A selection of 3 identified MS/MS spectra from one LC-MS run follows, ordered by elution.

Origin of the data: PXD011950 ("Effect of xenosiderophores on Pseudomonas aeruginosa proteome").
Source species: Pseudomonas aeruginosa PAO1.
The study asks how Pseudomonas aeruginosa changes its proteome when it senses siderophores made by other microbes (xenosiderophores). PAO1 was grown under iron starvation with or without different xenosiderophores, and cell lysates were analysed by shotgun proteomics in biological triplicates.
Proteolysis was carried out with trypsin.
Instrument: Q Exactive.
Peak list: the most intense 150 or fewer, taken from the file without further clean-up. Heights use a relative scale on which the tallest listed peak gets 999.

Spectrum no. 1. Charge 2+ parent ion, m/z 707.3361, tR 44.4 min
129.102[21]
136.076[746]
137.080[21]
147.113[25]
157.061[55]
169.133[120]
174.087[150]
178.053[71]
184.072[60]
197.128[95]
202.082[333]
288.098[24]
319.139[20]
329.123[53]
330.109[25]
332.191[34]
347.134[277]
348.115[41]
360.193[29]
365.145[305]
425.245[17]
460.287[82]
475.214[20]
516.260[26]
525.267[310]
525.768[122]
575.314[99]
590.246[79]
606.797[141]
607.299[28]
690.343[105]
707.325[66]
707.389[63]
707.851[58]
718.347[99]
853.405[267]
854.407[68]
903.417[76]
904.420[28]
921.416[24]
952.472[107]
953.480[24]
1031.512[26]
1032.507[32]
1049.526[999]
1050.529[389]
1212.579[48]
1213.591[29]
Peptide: NSYPVYDDKGQK
Certainty: confident
Not ruled out: none
Error: +0.3 ppm
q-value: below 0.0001
Observed mass: 1412.658 Da
Fragment annotation: 147.113 (y1+ +K), 332.191 (y3+ +GQ), 460.287 (y4+ +K), 575.314 (y5+ +D), 690.343 (y6+ +D), 853.405 (y7+ +Y), 952.472 (y8+ +V), 1049.526 (y9+ +P), 525.267 (y9++), 1212.579 (y10+ +Y), 606.797 (y10++), 202.082 (b2+ +NS), 365.145 (b3+ +Y), 129.102 (y1-H2O+), 1031.512 (y9-H2O+), 1032.507 (y9-NH3+), 516.260 (y9-H2O++), 184.072 (b2-H2O+), 347.134 (b3-H2O+), 348.115 (b3-NH3+), 174.087 (a2+), 169.133 (internal PV-CO), 197.128 (internal PV), 360.193 (internal YPV), 590.246 (internal PVYDD), 136.076 (immonium Y), 137.080 (immonium Y isotope), 525.768 (y9++ isotope), 607.299 (y10++ isotope), 854.407 (y7+ isotope), 953.480 (y8+ isotope), 1050.529 (y9+ isotope), 1213.591 (y10+ isotope)

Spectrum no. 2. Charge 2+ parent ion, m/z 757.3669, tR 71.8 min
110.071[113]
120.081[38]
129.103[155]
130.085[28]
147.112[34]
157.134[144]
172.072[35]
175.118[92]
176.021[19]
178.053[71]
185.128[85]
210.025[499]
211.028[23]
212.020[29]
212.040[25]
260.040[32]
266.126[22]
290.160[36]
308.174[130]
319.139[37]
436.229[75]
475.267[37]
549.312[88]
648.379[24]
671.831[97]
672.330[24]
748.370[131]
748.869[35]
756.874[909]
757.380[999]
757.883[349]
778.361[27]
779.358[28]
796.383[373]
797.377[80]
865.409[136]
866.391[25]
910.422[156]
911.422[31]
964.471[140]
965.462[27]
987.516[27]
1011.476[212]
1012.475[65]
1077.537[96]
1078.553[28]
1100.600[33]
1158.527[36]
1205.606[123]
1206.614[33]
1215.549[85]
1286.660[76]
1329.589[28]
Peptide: ALNGFTNPSTNSYK
Certainty: confident
Not ruled out: none
Error: -1.1 ppm
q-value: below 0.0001
Observed mass: 1512.719 Da
Fragment annotation: 147.112 (y1+ +K), 796.383 (y7+), 910.422 (y8+ +N), 1011.476 (y9+ +T), 1158.527 (y10+ +F), 1215.549 (y11+ +G), 1329.589 (y12+ +N), 185.128 (b2+ +AL), 129.103 (y1-H2O+), 130.085 (y1-NH3+), 778.361 (y7-H2O+), 779.358 (y7-NH3+), 157.134 (a2+), 748.370 (prec-H2O++), 319.139 (internal NGF), 120.081 (immonium F), 748.869 (prec-H2O++ isotope), 911.422 (y8+ isotope), 1012.475 (y9+ isotope)

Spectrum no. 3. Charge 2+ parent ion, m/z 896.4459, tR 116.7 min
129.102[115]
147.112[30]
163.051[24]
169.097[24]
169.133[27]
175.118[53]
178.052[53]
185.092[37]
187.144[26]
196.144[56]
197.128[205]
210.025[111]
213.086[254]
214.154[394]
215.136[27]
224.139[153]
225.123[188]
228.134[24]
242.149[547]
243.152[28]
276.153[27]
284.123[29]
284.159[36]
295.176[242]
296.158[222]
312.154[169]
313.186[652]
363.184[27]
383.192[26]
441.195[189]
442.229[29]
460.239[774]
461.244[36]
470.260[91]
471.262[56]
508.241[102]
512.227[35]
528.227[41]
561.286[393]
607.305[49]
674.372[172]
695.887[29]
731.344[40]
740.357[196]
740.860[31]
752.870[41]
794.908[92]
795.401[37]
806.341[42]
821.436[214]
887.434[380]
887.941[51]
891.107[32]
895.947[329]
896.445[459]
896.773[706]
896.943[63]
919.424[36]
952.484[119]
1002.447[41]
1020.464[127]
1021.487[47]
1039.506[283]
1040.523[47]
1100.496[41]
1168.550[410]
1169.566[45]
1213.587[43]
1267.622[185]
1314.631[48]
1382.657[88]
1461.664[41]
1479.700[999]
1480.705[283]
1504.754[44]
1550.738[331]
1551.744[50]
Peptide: QLAPDVESMFLTPSEK
Certainty: confident
Not ruled out: none
Error: +0.7 ppm
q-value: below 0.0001
Observed mass: 1790.877 Da
Fragment annotation: 147.112 (y1+ +K), 276.153 (y2+ +E), 363.184 (y3+ +S), 460.239 (y4+ +P), 561.286 (y5+ +T), 674.372 (y6+ +L), 821.436 (y7+ +F), 952.484 (y8+ +M), 1039.506 (y9+ +S), 1168.550 (y10+ +E), 1267.622 (y11+ +V), 1382.657 (y12+ +D), 1479.700 (y13+ +P), 740.357 (y13++), 1550.738 (y14+ +A), 242.149 (b2+ +QL), 313.186 (b3+ +A), 129.102 (y1-H2O+), 442.229 (y4-H2O+), 1021.487 (y9-H2O+), 731.344 (y13-H2O++), 224.139 (b2-H2O+), 225.123 (b2-NH3+), 295.176 (b3-H2O+), 296.158 (b3-NH3+), 508.241 (b5-NH3+), 607.305 (b6-NH3+), 1100.496 (b10-H2O+), 1213.587 (b11-H2O+), 1314.631 (b12-H2O+), 214.154 (a2+), 887.434 (prec-H2O++), 896.445 (prec++), 169.097 (internal AP), 185.092 (internal PS), 187.144 (internal LT-CO), 197.128 (internal LT-H2O), 213.086 (internal PD), 215.136 (internal LT), 284.123 (internal APD), 312.154 (internal PDV), 383.192 (internal APDV), 441.195 (internal PDVE), 528.227 (internal PDVES), 243.152 (b2+ isotope), 461.244 (y4+ isotope), 740.860 (y13++ isotope), 887.941 (prec-H2O++ isotope), 896.943 (prec++ isotope), 1480.705 (y13+ isotope), 1551.744 (y14+ isotope)